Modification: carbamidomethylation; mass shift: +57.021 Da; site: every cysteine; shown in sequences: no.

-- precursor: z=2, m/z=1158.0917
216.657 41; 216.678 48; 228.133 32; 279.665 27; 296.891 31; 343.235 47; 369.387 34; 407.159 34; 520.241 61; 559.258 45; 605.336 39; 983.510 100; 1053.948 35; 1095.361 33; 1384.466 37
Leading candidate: LNEYILSQEELPNNDSLPVK
Conf.: 60%
Assignments: 228.133: b(2), 343.235: y(3), 407.159: internal NEY, 520.241: b(4), 983.510: y(9)

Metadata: The sample was obtained from Anncaliia algerae. Spores germinated 2 h at 20 °C; polar tubes sonicated and purified by centrifugation; proteins extracted (total SDS/DTT, SDS, or sequential SDS then DTT), trypsin digested; nano-LC C18, Q Exactive HF-X, data-dependent acquisition, Mascot search. Proteins were subjected to digestion with trypsin. How were the ions fragmented? By HCD.